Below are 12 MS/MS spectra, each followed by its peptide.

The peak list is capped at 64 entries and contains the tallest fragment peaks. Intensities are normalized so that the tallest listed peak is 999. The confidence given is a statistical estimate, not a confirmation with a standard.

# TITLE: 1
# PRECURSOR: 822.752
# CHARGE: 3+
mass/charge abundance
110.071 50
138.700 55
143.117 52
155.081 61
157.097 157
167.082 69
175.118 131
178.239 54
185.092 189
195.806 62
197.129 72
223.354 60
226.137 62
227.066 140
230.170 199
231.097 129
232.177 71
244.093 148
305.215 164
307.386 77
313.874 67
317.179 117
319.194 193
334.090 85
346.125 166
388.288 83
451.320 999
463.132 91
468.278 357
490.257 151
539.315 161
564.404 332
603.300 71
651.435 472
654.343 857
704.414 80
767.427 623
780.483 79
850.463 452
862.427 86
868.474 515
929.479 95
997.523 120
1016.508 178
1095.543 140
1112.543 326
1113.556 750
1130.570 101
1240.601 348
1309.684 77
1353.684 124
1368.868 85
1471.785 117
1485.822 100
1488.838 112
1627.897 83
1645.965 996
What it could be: {"[+304.2071]-YADLTEDQLPSC[+45.9877]ESLK[+304.2071]": 0.90}
Protein: Phosphoglycerate mutase 1 (Pgam1, Q9DBJ1) | Measured neutral mass: 2465.234 Da
Fragment annotation: 157.097 -> PS-CO internal, 167.082 -> PS-H2O internal, 185.092 -> PS internal, 231.097 -> TE internal, 244.093 -> DQ internal, 305.215 -> cleaved tag, 334.090 -> PSC[+45.9877] internal, 346.125 -> TED internal, 451.320 -> y1, 463.132 -> PSC[+45.9877]E internal, 468.278 -> b1, 539.315 -> b2, 564.404 -> y2, 651.435 -> y3, 654.343 -> b3, 767.427 -> b4, 780.483 -> y4, 850.463 -> b5-H2O, 868.474 -> b5, 929.479 -> y5, 997.523 -> b6, 1016.508 -> y6, 1095.543 -> y7-H2O, 1112.543 -> b7, 1113.556 -> y7, 1240.601 -> b8, 1353.684 -> b9

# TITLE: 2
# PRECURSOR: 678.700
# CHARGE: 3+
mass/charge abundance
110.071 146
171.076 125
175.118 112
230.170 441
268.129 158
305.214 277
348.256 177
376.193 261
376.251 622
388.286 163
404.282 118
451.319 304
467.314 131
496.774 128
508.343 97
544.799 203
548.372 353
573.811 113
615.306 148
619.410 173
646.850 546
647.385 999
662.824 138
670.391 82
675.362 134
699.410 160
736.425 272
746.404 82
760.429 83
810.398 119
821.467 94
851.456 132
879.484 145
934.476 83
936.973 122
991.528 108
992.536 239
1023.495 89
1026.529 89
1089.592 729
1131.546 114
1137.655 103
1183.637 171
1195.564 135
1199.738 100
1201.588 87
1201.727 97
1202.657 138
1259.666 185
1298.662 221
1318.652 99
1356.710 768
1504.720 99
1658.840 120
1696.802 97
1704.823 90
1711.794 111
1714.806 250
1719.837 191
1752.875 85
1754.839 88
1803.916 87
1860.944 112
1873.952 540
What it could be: {"(+304.21)-APSRPPTGDDGGGGGK(+304.21)": 0.90}
Protein: Lipopolysaccharide-responsive and beige-like anchor protein (Lrba, Q9ESE1) | Measured neutral mass: 2033.078 Da
Fragment annotation: 305.214 -> cleaved tag, 348.256 -> a1, 376.251 -> b1, 451.319 -> y1, 508.343 -> y2, 699.410 -> b4-NH3, 736.425 -> y6, 851.456 -> y7, 1023.495 -> y9, 1183.637 -> b9, 1298.662 -> b10, 1318.652 -> y12, 1658.840 -> y15

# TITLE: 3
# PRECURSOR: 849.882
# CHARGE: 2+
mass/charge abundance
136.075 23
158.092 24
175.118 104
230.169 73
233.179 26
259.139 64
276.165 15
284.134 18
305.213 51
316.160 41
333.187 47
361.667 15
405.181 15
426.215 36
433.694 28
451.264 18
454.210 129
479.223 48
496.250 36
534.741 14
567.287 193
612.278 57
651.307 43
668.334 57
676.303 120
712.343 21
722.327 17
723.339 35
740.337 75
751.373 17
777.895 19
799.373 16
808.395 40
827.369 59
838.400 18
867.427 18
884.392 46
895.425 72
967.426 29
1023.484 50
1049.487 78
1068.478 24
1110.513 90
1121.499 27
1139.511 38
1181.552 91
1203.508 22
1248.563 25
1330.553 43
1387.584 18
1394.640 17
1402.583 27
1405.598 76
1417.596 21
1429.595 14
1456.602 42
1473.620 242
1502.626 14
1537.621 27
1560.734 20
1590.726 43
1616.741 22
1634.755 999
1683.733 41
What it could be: {"[+304.2071]-C[+45.9877]ASQSGM[+15.9949]TAYGTR": 0.90}
Protein: Calponin-2 (Cnn2, Q08093) | Measured neutral mass: 1697.749 Da
Fragment annotation: 136.075 -> Imm-Y, 158.092 -> y1-NH3, 175.118 -> y1, 259.139 -> y2-NH3, 276.165 -> y2, 305.213 -> cleaved tag, 316.160 -> y3-NH3, 333.187 -> y3, 426.215 -> a1, 454.210 -> b1, 479.223 -> y4-NH3, 496.250 -> y4, 567.287 -> y5, 612.278 -> b3, 651.307 -> y6-NH3, 668.334 -> y6, 712.343 -> a4, 722.327 -> b4-H2O, 740.337 -> b4, 751.373 -> y7-CH4SO, 799.373 -> a5, 808.395 -> y8-CH4SO, 827.369 -> b5, 884.392 -> b6, 895.425 -> y9-CH4SO, 967.426 -> b7-CH4SO, 1023.484 -> y10-CH4SO, 1068.478 -> b8-CH4SO, 1110.513 -> y11-CH4SO, 1139.511 -> b9-CH4SO, 1181.552 -> y12-CH4SO, 1203.508 -> b9

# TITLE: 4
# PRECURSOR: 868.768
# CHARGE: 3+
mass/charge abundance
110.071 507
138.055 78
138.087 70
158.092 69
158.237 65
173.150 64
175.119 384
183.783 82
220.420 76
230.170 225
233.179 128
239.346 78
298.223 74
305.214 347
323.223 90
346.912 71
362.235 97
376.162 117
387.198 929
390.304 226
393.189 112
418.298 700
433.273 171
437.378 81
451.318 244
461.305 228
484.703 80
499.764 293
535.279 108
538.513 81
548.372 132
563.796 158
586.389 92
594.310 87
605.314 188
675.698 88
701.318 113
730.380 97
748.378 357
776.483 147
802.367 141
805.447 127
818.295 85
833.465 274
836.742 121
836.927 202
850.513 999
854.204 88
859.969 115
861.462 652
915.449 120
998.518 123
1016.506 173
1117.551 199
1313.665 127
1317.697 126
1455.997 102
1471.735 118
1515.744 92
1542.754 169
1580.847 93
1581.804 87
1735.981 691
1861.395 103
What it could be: {"(+304.21)-QEEGLHAGTM(+15.99)LTTLTAQDPDR": 0.99}
Protein: Cadherin-2 (Cdh2, P15116) | Measured neutral mass: 2603.282 Da
Fragment annotation: 110.071 -> Imm-H, 158.092 -> y1-NH3, 175.119 -> y1, 305.214 -> cleaved tag, 387.198 -> y3, 433.273 -> b1, 499.764 -> b6 2+, 535.279 -> b7 2+, 563.796 -> b8 2+, 605.314 -> b9-H2O 2+, 701.318 -> y6, 748.378 -> b4, 802.367 -> y7, 833.465 -> a5, 861.462 -> b5, 915.449 -> y8, 998.518 -> b6, 1016.506 -> y9, 1117.551 -> y10, 1313.665 -> y12-CH4SO, 1471.735 -> y14-CH4SO

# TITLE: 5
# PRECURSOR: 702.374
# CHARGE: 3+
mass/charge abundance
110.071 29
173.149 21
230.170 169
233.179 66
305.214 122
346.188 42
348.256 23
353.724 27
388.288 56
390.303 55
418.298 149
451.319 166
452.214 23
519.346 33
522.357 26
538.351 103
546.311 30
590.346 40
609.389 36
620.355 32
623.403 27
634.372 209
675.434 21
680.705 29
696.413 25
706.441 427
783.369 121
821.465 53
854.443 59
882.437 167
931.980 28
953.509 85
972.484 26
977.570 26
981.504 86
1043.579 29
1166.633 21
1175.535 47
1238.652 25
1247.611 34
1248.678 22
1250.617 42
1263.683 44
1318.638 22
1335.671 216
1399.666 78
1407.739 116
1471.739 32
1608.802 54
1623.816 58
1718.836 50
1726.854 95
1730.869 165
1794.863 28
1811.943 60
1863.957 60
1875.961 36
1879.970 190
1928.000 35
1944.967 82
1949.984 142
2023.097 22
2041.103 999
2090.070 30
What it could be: {"[+304.2071]-LTDC[+45.9877]VVM[+15.9949]RDPASK[+304.2071]": 0.90}
Protein: Heterogeneous nuclear ribonucleoproteins A2/B1 (Hnrnpa2b1, O88569) | Measured neutral mass: 2104.100 Da
Fragment annotation: 305.214 -> cleaved tag, 353.724 -> y4 2+, 390.303 -> a1, 418.298 -> b1, 451.319 -> y1, 519.346 -> b2, 538.351 -> y2, 609.389 -> y3, 634.372 -> b3, 706.441 -> y4, 783.369 -> b4, 821.465 -> y5, 854.443 -> a5, 882.437 -> b5, 953.509 -> a6, 977.570 -> y6, 981.504 -> b6, 1335.671 -> b9-CH4SO, 1399.666 -> b9, 1407.739 -> y10-CH4SO, 1471.739 -> y10, 1623.816 -> y12-CH4SO

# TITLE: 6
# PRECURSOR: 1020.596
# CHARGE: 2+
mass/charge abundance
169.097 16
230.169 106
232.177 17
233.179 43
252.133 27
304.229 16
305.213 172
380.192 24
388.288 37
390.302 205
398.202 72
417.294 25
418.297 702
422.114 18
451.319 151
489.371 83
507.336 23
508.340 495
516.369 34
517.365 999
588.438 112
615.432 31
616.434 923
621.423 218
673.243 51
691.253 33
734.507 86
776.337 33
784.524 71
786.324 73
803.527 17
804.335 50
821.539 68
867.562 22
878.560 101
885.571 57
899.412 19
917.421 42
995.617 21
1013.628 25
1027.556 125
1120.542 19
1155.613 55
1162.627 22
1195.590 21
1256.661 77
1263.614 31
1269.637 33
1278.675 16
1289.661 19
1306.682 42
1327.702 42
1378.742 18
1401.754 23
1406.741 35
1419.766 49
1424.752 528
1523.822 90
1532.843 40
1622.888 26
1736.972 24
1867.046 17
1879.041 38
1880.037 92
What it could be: {"[+304.2071]-LVVPATQC[+45.9877]GSLIGK[+304.2071]": 0.90}
Protein: Poly(rC)-binding protein 1 (Pcbp1, P60335) | Measured neutral mass: 2039.177 Da
Fragment annotation: 169.097 -> PA internal, 305.213 -> cleaved tag, 390.302 -> a1, 398.202 -> PATQ internal, 418.297 -> b1, 422.114 -> QC[+45.9877]GS internal, 451.319 -> y1, 489.371 -> a2, 508.340 -> y2, 517.365 -> b2, 588.438 -> a3, 616.434 -> b3, 621.423 -> y3, 734.507 -> y4, 784.524 -> b5, 803.527 -> y5-H2O, 821.539 -> y5, 867.562 -> b6-H2O, 878.560 -> y6, 885.571 -> b6, 995.617 -> b7-H2O, 1013.628 -> b7, 1027.556 -> y7, 1155.613 -> y8, 1162.627 -> b8, 1256.661 -> y9, 1278.675 -> a10, 1289.661 -> b10-NH3, 1306.682 -> b10, 1327.702 -> y10, 1401.754 -> b11-H2O, 1406.741 -> y11-H2O, 1419.766 -> b11, 1424.752 -> y11, 1523.822 -> y12, 1532.843 -> b12, 1622.888 -> y13

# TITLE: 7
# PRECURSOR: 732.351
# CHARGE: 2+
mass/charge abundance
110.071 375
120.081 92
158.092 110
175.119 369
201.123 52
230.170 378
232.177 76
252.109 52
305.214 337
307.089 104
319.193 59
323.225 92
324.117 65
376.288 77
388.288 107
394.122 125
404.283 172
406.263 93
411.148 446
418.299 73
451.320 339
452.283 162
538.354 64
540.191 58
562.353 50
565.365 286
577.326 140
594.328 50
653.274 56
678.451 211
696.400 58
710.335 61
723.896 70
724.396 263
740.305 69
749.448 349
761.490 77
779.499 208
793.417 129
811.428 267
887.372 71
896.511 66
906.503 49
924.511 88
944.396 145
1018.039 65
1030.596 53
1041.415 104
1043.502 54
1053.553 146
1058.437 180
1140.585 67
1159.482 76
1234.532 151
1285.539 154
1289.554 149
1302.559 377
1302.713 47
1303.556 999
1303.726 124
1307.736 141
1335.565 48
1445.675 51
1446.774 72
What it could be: {"[+304.2071]-TNGFSLESC[+45.9877]R": 0.90}
Protein: Calpain-1 catalytic subunit (Capn1, O35350) | Measured neutral mass: 1462.687 Da
Fragment annotation: 120.081 -> Imm-F, 158.092 -> y1-NH3, 175.119 -> y1, 305.214 -> cleaved tag, 307.089 -> y2-NH3, 324.117 -> y2, 394.122 -> y3-NH3, 406.263 -> b1, 411.148 -> y3, 540.191 -> y4, 577.326 -> b3, 653.274 -> y5, 696.400 -> a4, 724.396 -> b4, 740.305 -> y6, 793.417 -> b5-H2O, 811.428 -> b5, 887.372 -> y7, 896.511 -> a6, 906.503 -> b6-H2O, 924.511 -> b6, 944.396 -> y8, 1041.415 -> y9-NH3, 1053.553 -> b7, 1058.437 -> y9, 1140.585 -> b8

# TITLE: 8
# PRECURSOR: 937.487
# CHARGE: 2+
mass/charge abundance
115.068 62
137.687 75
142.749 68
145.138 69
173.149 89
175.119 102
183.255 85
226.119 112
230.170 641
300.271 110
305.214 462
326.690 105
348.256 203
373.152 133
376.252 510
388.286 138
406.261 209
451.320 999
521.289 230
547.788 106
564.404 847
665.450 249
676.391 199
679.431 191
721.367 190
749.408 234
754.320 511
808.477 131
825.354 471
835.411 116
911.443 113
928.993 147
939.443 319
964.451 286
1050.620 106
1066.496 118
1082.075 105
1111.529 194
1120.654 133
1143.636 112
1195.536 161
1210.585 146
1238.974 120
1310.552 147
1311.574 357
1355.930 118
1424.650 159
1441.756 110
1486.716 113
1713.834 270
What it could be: {"[+304.2071]-AC[+45.9877]GGDAIQEDLK[+304.2071]": 0.90}
Protein: F-actin-uncapping protein LRRC16A (Carmil1, Q6EDY6) | Measured neutral mass: 1872.959 Da
Fragment annotation: 305.214 -> cleaved tag, 348.256 -> a1, 376.252 -> b1, 451.320 -> y1, 564.404 -> y2, 679.431 -> y3, 754.320 -> b5, 808.477 -> y4, 825.354 -> b6, 1066.496 -> b8, 1120.654 -> y7, 1195.536 -> b9

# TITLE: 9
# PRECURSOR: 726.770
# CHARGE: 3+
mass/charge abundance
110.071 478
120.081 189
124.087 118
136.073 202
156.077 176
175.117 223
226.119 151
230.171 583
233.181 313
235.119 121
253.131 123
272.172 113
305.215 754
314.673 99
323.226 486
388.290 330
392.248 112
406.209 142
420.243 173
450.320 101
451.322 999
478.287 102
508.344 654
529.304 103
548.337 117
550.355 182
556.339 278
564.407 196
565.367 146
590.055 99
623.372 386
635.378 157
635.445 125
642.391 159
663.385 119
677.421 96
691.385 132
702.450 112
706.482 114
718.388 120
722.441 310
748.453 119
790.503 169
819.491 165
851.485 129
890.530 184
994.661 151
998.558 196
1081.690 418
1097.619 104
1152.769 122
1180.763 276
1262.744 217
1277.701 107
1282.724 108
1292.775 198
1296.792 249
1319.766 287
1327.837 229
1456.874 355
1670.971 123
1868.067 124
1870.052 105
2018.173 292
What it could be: {"(+304.21)-K(+304.21)GSISVFEVDGK(+304.21)": 0.99}
Protein: Histone acetyltransferase KAT7 (Kat7, Q5SVQ0) | Measured neutral mass: 2177.288 Da
Fragment annotation: 120.081 -> Imm-F, 305.215 -> cleaved tag, 451.322 -> y1, 508.344 -> y2, 623.372 -> y3, 722.441 -> y4, 851.485 -> y5, 994.661 -> b4, 998.558 -> y6, 1081.690 -> b5, 1097.619 -> y7, 1152.769 -> a6, 1180.763 -> b6, 1327.837 -> b7, 1456.874 -> b8, 1670.971 -> b10

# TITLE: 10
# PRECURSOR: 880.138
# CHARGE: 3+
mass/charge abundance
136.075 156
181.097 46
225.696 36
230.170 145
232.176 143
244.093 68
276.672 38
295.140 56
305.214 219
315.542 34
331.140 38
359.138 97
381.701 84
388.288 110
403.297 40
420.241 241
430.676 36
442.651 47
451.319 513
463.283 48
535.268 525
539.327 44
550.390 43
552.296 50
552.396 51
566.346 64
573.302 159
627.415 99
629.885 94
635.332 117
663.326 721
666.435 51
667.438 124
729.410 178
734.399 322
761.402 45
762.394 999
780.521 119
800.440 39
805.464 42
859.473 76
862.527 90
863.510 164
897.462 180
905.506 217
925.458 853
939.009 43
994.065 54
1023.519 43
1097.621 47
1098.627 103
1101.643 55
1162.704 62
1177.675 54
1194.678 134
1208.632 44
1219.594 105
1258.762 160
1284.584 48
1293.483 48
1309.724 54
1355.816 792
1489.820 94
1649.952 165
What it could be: {"(+304.21)-DDQVYPM(+15.99)NPPK(+304.21)YDK(+304.21)": 0.99}
Protein: Myosin-1 (Myh1, Q5SX40) | Measured neutral mass: 2637.392 Da
Fragment annotation: 136.075 -> Imm-Y, 244.093 -> DQ internal, 305.214 -> cleaved tag, 359.138 -> PM(+15.99)N internal, 420.241 -> b1, 451.319 -> y1, 535.268 -> b2, 566.346 -> y2, 627.415 -> PPK(+304.21) internal, 629.885 -> y5 2+, 635.332 -> a3, 663.326 -> b3, 729.410 -> y3, 734.399 -> a4, 762.394 -> b4, 800.440 -> y8-NH3 2+, 897.462 -> a5, 905.506 -> PPK(+304.21)YD internal, 925.458 -> b5, 939.009 -> y10 2+, 1219.594 -> b8-CH4SO, 1258.762 -> y5, 1355.816 -> y6, 1649.952 -> y9-CH4SO

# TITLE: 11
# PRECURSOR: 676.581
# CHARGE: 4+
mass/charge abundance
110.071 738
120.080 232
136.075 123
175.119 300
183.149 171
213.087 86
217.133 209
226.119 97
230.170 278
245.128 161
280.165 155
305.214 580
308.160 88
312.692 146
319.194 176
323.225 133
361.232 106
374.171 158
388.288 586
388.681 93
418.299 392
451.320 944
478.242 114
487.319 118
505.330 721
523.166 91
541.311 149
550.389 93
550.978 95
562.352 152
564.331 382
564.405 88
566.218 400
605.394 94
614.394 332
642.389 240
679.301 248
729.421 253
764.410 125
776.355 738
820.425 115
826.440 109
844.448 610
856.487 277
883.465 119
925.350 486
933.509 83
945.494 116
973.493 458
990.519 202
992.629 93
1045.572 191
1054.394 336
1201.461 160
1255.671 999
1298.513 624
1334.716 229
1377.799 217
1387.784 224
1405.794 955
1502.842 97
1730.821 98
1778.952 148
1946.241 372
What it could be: {"[+304.2071]-LSHSDEK[+304.2071]PFEC[+45.9877]PIC[+45.9877]NQR": 0.90}
Protein: Vascular endothelial zinc finger 1 (Vezf1, Q9Z162) | Measured neutral mass: 2702.295 Da
Fragment annotation: 110.071 -> Imm-H, 120.080 -> Imm-F, 175.119 -> y1, 217.133 -> PF-CO internal, 245.128 -> PF internal, 305.214 -> cleaved tag, 312.692 -> b3-H2O 2+, 374.171 -> PFE internal, 388.681 -> y6 2+, 418.299 -> b1, 478.242 -> b6-H2O 2+, 487.319 -> b2-H2O, 505.330 -> b2, 523.166 -> PFEC[+45.9877] internal, 562.352 -> EK[+304.2071] internal, 566.218 -> y4, 614.394 -> a3, 642.389 -> b3, 679.301 -> y5, 729.421 -> b4, 764.410 -> SDEK[+304.2071] internal, 776.355 -> y6, 826.440 -> b5-H2O, 844.448 -> b5, 925.350 -> y7, 945.494 -> a6, 973.493 -> b6, 1054.394 -> y8, 1201.461 -> y9, 1298.513 -> y10, 1377.799 -> a7, 1387.784 -> b7-H2O, 1405.794 -> b7, 1502.842 -> b8, 1730.821 -> y11, 1778.952 -> b10

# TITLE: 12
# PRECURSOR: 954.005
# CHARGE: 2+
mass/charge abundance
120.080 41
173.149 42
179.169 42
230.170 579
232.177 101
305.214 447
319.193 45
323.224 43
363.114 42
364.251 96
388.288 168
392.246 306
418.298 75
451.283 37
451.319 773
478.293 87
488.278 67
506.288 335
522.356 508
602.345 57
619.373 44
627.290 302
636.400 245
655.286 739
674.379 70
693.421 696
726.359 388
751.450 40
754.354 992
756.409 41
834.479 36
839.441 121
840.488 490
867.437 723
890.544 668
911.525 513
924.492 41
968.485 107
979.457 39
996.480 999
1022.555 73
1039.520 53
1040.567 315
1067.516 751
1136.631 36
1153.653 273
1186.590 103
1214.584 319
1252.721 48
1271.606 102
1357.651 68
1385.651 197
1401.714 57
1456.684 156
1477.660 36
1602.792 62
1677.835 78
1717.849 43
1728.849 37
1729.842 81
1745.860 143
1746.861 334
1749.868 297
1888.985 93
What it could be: {"[+304.2071]-SNC[+45.9877]VLEAFGNAK[+304.2071]": 0.90}
Protein: Unconventional myosin-Id (Myo1d, Q5SYD0) | Measured neutral mass: 1905.995 Da
Fragment annotation: 120.080 -> Imm-F, 305.214 -> cleaved tag, 363.114 -> NC[+45.9877]V internal, 364.251 -> a1, 392.246 -> b1, 451.319 -> y1, 478.293 -> a2, 488.278 -> b2-H2O, 506.288 -> b2, 522.356 -> y2, 619.373 -> y3-NH3, 627.290 -> a3, 636.400 -> y3, 655.286 -> b3, 693.421 -> y4, 726.359 -> a4, 754.354 -> b4, 839.441 -> a5, 840.488 -> y5, 867.437 -> b5, 911.525 -> y6, 968.485 -> a6, 979.457 -> b6-NH3, 996.480 -> b6, 1022.555 -> y7-H2O, 1039.520 -> a7, 1040.567 -> y7, 1067.516 -> b7, 1136.631 -> y8-NH3, 1153.653 -> y8, 1186.590 -> a8, 1214.584 -> b8, 1252.721 -> y9, 1271.606 -> b9, 1357.651 -> a10, 1385.651 -> b10, 1401.714 -> y10, 1456.684 -> b11

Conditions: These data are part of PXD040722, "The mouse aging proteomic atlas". Source organism: Mus musculus. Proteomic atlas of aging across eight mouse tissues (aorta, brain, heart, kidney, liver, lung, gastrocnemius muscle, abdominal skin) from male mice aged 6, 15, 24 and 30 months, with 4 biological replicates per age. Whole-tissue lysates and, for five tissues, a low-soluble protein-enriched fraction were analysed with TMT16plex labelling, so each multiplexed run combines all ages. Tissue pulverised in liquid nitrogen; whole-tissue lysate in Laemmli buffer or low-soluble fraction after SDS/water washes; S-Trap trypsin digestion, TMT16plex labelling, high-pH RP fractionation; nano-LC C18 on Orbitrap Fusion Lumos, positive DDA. Digestion of the proteins employed trypsin. MS instrument: Orbitrap Fusion Lumos.